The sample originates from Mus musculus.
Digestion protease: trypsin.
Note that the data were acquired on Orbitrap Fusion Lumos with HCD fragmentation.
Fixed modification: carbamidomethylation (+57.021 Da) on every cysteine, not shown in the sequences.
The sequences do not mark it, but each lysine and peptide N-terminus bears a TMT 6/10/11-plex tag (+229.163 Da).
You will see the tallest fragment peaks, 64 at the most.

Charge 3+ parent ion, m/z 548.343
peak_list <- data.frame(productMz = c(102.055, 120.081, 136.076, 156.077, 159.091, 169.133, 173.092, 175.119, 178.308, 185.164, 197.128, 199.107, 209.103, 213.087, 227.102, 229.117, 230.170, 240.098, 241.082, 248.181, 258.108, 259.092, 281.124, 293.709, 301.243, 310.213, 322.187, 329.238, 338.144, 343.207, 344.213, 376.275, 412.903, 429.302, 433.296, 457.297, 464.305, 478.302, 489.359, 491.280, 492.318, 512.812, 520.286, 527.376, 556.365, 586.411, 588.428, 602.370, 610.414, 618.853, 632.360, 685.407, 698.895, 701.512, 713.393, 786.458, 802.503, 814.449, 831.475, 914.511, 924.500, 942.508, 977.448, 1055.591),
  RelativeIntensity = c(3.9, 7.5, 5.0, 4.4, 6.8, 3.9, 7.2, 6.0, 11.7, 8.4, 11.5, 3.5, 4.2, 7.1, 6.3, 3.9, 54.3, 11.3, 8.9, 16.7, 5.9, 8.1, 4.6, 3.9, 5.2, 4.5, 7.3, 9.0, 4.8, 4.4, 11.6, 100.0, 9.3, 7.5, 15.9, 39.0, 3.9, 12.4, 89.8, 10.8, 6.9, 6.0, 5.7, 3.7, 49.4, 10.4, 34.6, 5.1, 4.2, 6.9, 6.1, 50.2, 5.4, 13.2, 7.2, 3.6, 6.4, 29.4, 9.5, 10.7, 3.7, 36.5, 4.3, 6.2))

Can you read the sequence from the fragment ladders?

Given a precursor m/z of 548.343 and a charge of 3+, the neutral mass equals 1642.007 Da.

The y-ion series, read from the C-terminus, with a start of 19.018 (water plus a proton):
y1 376.275: +357.257 = K(+229.16)
y2 489.359: +113.084 = L/I
y3 588.428: +99.069 = V
y4 701.512: +113.084 = L/I
Remaining mass between the last y ion and MH+: 941.50 = a stretch that the mass alone does not identify

b ladder, starting at 1.007 for a proton, read from the N-terminus:
b1 344.213: +343.206 = N with the terminal +229.16
b2 457.297: +113.084 = L/I
b3 556.365: +99.068 = V
b4 685.407: +129.042 = E
b5 814.449: +129.042 = E
b6 942.508: +128.059 = Q
b7 1055.591: +113.083 = L/I
From the last b ion to the whole peptide (MH+, less water): 569.41 = a stretch that the mass alone does not identify

NIVEEQLVLK, calculated mass 1642.007 Da, is the peptide that was matched. Note that the steps do not separate L from I.

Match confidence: 0.99
Interpreted peaks: 102.06 (E immonium), 229.12 (VE internal), 230.17 (whole tag), 240.10 (EQ-H2O internal), 241.08 (EE-H2O internal), 258.11 (EQ internal), 259.09 (EE internal), 344.21 (b1), 376.28 (y1), 429.30 (a2), 457.30 (b2), 489.36 (y2), 556.37 (b3), 588.43 (y3), 685.41 (b4), 701.51 (y4), 786.46 (a5), 814.45 (b5), 914.51 (a6), 924.50 (b6-H2O), 942.51 (b6), 1055.59 (b7)